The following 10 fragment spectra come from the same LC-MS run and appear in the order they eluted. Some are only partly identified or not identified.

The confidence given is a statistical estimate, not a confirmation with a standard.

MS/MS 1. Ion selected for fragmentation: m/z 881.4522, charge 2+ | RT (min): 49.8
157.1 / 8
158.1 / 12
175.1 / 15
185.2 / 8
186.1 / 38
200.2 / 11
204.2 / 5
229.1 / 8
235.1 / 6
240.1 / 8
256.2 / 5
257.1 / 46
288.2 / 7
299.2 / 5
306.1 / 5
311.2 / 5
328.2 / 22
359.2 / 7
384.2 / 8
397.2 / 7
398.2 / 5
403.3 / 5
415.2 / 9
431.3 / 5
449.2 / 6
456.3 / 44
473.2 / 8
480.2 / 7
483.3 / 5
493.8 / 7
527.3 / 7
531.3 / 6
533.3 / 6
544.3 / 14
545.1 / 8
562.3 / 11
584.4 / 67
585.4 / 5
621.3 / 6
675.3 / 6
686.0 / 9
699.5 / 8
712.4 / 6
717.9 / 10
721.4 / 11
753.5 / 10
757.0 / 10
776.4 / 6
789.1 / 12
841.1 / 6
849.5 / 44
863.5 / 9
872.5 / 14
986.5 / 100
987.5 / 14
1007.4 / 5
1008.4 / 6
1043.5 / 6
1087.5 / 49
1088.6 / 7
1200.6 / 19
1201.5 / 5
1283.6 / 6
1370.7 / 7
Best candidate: NAAASM(+15.99)ITPW(+3.99)DKPAIR (good, 90%)
Fragment ions:
y1-H2O	157.1
a2 or y1-NH3	158.1
y1	175.1
b2	186.1
a3	229.1
b3-NH3	240.1
b3	257.1
y2	288.2
b4-NH3	311.2
b4	328.2
y3	359.2
b5-H2O	397.2
b5	415.2
y4	456.3
y8++	493.8
b6-H2O	544.3
b6	562.3
y5	584.4
y5 isotope	585.4
b7	675.3
y6	699.5
y12++	717.9
y13++	753.5
b8	776.4
y14++	789.1
y8	986.5
y8 isotope	987.5
y9	1087.5
y9 isotope	1088.6
y10	1200.6
y10 isotope	1201.5

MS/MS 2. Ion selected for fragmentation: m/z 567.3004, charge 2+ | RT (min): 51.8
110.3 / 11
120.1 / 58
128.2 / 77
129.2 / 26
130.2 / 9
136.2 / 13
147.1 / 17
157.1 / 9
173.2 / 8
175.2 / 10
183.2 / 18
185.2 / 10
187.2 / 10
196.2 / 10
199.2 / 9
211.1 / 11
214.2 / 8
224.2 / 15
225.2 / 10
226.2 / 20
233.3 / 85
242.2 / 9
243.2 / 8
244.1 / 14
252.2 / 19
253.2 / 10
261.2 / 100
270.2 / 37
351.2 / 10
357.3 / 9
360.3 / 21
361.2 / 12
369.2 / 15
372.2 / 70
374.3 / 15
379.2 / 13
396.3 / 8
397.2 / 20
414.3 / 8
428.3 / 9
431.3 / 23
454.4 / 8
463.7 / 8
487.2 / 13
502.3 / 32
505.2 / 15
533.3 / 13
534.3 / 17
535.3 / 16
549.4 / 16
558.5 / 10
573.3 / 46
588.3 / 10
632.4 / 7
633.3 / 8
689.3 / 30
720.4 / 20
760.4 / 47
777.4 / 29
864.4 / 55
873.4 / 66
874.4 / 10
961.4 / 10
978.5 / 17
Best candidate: (+42.01)-LNSGFAAAVNK (fair, 80%)
Fragment ions:
Imm-F	120.1
a1	128.2
y1	147.1
a2	242.2
y2-NH3	244.1
y2	261.2
b2	270.2
b3	357.3
y3	360.3
b4-H2O	396.3
b4-NH3	397.2
y4	431.3
y5	502.3
a5	533.3
prec-H2O++	558.5
y6	573.3
b6	632.4
y7	720.4
y8-NH3	760.4
y8	777.4
y9	864.4
b9	873.4
b9 isotope	874.4
y10-NH3	961.4
y10	978.5

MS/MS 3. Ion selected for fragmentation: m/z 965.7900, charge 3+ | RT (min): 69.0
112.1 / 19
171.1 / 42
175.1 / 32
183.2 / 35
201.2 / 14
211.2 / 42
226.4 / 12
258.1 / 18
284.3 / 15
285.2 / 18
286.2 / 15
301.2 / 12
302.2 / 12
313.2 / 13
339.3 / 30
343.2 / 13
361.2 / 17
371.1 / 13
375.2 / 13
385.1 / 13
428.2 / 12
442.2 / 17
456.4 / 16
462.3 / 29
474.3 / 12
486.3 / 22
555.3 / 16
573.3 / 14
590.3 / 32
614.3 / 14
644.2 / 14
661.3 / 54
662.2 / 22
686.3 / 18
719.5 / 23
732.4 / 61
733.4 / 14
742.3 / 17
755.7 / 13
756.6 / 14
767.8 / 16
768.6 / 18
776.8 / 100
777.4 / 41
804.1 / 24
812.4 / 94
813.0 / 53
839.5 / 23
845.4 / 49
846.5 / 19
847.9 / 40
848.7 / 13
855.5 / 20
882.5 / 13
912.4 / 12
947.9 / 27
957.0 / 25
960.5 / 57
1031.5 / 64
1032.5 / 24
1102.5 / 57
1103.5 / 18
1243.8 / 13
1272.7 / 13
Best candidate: (+26.02)-LAQM(+15.99)QQLSHQDDDAAVAADLAAQTGER (good, 85%)
Fragment ions:
a1	112.1
y1	175.1
a2	183.2
b2	211.2
b3	339.3
y3-H2O	343.2
y3	361.2
y4	462.3
b4	486.3
y5	590.3
b5	614.3
y6	661.3
y6 isotope	662.2
b12++	719.5
y7	732.4
y7 isotope	733.4
b6	742.3
b13++	776.8
b14++	812.4
y8	845.4
y8 isotope	846.5
b15++	847.9
b7	855.5
y9	960.5
y10	1031.5
y10 isotope	1032.5
y11	1102.5
y11 isotope	1103.5
y13	1272.7

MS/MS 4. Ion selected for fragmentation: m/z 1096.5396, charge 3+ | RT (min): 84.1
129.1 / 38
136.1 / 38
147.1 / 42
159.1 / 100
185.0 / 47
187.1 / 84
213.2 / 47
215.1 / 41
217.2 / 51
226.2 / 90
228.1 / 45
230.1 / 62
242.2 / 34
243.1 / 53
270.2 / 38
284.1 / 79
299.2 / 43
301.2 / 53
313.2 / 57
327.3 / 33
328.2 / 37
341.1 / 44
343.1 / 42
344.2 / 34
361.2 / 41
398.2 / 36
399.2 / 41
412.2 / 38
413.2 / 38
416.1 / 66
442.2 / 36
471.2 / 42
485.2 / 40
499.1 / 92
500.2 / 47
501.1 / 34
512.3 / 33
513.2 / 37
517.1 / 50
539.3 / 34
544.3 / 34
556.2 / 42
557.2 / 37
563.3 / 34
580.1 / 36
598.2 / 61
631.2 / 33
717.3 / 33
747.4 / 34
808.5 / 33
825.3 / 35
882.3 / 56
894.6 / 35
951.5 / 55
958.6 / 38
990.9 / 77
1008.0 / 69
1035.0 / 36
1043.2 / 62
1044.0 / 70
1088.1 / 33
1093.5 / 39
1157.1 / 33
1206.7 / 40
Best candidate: DANDTGSTDVQVALLTAQINHLQGH(+57.02)FAEHK (tentative, 60%); or DANDTGSTDVQVALLTAQINH(+57.02)LQGHFAEHK (speculative, 10%)
Fragment ions for the first candidate:
y1-H2O	129.1
y1	147.1
a2	159.1
b2	187.1
y2	284.1
b3	301.2
y3	413.2
b4	416.1
b5	517.1
y5	631.2
y6	825.3
y7	882.3
y15++	894.6
y16++	951.5
y18++	1043.2
y20++	1157.1

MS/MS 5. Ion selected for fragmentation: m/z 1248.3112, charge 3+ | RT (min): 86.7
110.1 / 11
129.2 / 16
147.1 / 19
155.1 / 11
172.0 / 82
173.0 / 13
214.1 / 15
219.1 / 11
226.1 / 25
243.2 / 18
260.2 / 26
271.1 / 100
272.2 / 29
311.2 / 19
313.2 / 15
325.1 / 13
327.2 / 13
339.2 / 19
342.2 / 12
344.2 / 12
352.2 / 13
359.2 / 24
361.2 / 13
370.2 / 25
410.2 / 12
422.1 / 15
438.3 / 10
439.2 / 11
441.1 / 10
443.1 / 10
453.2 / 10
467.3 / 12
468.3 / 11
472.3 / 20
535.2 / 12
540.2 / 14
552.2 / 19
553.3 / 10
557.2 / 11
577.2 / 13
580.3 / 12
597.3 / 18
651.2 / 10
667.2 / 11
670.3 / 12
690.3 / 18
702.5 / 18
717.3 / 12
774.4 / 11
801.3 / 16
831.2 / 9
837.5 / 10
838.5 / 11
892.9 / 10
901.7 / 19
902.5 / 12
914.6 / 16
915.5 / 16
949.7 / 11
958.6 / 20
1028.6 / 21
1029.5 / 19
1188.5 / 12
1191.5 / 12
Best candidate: GNVVN(+0.98)LSLGFSHPVDHQLPAGITAEC(+57.02)PTQTEIVLK (tentative, 40%); or GNVVNLSLGFSHPVDHQ(+0.98)LPAGITAEC(+57.02)PTQTEIVLK (speculative, 30%); or GNVVNLSLGFSHPVDHQLPAGITAEC(+57.02)PTQTEIVLK at M+1 (speculative, 5%)
Fragment ions for the first candidate:
Imm-H	110.1
y1	147.1
b2	172.0
y2	260.2
b3	271.1
y3-NH3 or a4	342.2
b4-H2O	352.2
y3	359.2
b4	370.2
y4	472.3
b6-H2O	580.3
y6	702.5
b18++	958.6
y9	1028.6
y10	1188.5

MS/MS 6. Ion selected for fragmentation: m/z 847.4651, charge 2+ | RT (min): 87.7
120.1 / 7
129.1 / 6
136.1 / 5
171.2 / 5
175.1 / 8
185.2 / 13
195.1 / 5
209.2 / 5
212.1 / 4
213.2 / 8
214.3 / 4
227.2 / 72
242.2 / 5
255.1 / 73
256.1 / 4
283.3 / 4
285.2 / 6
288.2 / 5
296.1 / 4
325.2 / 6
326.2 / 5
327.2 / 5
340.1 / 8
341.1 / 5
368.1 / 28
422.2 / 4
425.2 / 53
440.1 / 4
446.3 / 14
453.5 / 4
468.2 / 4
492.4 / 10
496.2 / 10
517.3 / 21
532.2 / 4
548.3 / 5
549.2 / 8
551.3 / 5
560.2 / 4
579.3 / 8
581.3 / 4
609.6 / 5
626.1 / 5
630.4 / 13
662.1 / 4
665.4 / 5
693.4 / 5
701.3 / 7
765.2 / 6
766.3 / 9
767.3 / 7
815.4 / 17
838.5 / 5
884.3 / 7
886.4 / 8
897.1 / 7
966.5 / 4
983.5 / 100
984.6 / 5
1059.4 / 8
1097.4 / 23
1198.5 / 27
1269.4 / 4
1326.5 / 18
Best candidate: (+26.02)-DLLGATNPANALAGTLR (good, 85%)
Fragment ions:
y1	175.1
a2	227.2
b2	255.1
y2	288.2
a3	340.1
b3	368.1
b4	425.2
y4	446.3
a5	468.2
y10++	492.4
b5	496.2
y5	517.3
y11++	549.2
b6-H2O	579.3
y6	630.4
b7-H2O	693.4
y7	701.3
y8	815.4
prec-H2O++	838.5
y9	886.4
y10-NH3	966.5
y10	983.5
y10 isotope	984.6
y11	1097.4
y12	1198.5
y14	1326.5

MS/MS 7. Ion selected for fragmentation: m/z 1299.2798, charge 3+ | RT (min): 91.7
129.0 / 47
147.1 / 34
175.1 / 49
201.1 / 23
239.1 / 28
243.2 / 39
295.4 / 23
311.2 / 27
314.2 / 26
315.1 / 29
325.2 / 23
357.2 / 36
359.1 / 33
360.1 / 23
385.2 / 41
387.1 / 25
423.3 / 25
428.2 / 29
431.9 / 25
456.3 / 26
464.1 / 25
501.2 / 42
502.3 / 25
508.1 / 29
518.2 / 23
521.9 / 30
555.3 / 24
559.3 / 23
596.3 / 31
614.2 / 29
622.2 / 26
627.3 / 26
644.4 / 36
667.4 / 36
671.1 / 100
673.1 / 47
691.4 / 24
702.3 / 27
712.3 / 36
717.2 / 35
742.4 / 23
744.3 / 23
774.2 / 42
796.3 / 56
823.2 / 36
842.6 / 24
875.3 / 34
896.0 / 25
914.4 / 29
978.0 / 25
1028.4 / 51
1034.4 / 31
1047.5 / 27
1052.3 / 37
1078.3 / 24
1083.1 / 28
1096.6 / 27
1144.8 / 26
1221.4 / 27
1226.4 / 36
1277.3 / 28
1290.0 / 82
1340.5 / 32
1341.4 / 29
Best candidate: NQAAAMGGNVLYGVSSPSQGMLSSFVPTASEM(+15.99)NGQVYK at M+2 (fair, 65%)
Fragment ions:
y1-H2O	129.0
y1	147.1
b2	243.2
b3	314.2
b4	385.2
y7++ or a5	428.2
b5	456.3
a6	559.3
b7-NH3	627.3
b7	644.4
y12++	671.1
y6-NH3	691.4
b10	914.4
y12	1340.5
y12 isotope	1341.4

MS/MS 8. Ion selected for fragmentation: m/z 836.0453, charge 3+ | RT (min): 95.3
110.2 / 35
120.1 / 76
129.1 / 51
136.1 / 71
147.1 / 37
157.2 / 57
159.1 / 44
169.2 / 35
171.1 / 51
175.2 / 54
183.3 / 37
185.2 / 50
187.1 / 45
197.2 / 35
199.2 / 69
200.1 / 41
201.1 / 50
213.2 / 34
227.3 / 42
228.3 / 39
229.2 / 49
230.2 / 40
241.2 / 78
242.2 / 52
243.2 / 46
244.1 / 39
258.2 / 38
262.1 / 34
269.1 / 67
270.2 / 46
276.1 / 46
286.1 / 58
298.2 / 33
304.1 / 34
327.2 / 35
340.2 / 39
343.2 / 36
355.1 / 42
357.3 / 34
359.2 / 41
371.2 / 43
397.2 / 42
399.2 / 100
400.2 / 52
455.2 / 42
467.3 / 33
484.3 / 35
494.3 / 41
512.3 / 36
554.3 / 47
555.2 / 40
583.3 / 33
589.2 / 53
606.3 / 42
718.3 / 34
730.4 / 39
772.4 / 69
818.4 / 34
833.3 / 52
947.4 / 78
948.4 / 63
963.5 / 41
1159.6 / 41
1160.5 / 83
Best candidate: (+26.02)-ELAGWM(+15.99)C(+57.02)DVLDNINDEATIER (good, 90%)
Fragment ions:
Imm-W	159.1
a2	241.2
b2	269.1
y2	304.1
b3	340.2
b4	397.2
b5	583.3
y5	589.2
y6	718.3
y7	833.3
y8	947.4

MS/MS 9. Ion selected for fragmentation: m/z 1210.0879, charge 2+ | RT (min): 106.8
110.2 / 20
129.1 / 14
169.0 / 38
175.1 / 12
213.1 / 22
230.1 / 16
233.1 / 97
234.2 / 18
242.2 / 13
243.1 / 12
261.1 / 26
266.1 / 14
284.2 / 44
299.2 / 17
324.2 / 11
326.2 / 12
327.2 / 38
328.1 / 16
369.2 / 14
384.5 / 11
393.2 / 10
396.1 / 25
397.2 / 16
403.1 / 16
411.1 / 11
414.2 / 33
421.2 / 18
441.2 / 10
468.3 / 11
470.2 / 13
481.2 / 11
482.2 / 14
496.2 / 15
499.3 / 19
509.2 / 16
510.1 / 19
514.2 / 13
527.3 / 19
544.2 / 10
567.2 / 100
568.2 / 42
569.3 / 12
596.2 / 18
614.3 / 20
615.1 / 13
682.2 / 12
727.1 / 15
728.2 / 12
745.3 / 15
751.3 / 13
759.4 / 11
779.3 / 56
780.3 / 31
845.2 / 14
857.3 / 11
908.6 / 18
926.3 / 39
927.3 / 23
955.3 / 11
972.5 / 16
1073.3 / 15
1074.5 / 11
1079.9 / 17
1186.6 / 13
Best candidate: M(+15.99)IPDNSLSMVQLFFPDPWHK at M+1 (good, 90%)
Fragment ions:
Imm-H	110.2
y1-H2O	129.1
a2	233.1
b2	261.1
y2-H2O	266.1
y2	284.2
y3	470.2
y4	567.2
y4 isotope	568.2
y5	682.2
y6	779.3
y6 isotope	780.3
b8-NH3	857.3
y7	926.3
y7 isotope	927.3
y8	1073.3
y8 isotope	1074.5
y9	1186.6

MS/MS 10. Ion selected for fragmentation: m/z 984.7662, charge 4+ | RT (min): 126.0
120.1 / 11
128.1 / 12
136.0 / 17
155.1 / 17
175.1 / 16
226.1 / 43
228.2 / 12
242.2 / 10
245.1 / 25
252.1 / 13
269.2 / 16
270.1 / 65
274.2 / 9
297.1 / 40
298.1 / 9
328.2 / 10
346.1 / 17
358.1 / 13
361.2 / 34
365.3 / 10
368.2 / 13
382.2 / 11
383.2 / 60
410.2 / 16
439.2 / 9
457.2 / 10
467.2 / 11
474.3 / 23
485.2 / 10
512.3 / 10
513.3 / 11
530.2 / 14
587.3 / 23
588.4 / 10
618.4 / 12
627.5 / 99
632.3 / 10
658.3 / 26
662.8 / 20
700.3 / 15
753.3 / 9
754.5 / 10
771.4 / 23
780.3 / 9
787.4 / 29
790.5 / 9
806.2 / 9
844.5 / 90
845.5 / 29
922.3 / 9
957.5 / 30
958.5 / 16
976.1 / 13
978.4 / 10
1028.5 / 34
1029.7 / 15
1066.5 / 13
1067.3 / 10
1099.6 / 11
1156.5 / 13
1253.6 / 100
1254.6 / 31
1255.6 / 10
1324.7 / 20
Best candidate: (+42.01)-LNLFQLSAHPGIVQEGYDETDEIAPGAALGSLLLSVR (good, 85%)
Fragment ions:
Imm-F	120.1
a1	128.1
Imm-Y	136.0
y1	175.1
a2	242.2
b2-H2O	252.1
b2	270.1
y2	274.2
y3	361.2
b3-H2O	365.3
b3	383.2
y4-NH3	457.2
y4	474.3
b4-H2O	512.3
b4	530.2
y5	587.3
y5 isotope	588.4
y13++	627.5
b5	658.3
y6	700.3
b6-H2O	753.3
b6	771.4
y7	787.4
y8	844.5
y9	957.5
y9 isotope	958.5
y10	1028.5
y10 isotope	1029.7
b9	1066.5
b9 isotope	1067.3
y11	1099.6
y12	1156.5
y13	1253.6
y13 isotope	1254.6
y14	1324.7

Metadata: Taxonomy: Salmonella phage SPN3US. Digested with trypsin. What were the spectra measured on? Orbitrap Fusion Lumos. MS2 resolution: low (0.5 m/z tolerance).